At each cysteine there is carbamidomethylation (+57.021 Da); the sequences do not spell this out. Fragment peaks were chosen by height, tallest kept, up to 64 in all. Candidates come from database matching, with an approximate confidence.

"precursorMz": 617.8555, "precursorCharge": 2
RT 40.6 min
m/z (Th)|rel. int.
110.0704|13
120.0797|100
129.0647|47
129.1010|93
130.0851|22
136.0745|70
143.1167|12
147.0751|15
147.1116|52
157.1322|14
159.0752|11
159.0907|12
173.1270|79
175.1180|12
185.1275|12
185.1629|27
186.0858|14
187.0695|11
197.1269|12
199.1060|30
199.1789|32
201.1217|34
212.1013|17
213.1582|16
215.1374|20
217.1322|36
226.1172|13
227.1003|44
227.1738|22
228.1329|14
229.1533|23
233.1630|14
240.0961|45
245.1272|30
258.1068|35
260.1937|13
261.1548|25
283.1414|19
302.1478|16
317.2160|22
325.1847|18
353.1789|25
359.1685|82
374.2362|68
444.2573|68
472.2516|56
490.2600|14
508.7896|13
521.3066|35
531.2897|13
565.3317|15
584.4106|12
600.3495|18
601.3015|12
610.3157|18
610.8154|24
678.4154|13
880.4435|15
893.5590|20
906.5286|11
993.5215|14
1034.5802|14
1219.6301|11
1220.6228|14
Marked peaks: 120.0797: imm. F | 129.1010: y1-H2O | 130.0851: y1-NH3 | 147.1116: y1 | 173.1270: a2 | 201.1217: b2 | 260.1937: y2 | 317.2160: y3 | 508.7896: y9-H2O++ | 565.3317: y5 | 678.4154: y6 | 906.5286: y8 | 1034.5802: y9
Shortlist:
  TVQEVLFTGIK [strong]
Formula: C57H95N13O17; Theoretical neutral mass: 1233.6969 Da; Explained intensity: 27%; Backbone bonds with an ion: 7 of 10; Observed mass: 1233.696 Da; Specificity: one end was not made by the enzyme

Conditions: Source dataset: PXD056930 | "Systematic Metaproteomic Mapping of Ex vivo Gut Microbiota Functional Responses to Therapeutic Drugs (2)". Experimental condition: organism: human gut metagenome; material: feces (ex vivo cultured gut microbiota). The protein sample was treated with trypsin for digestion. Instrument: Orbitrap Exploris 480, HCD.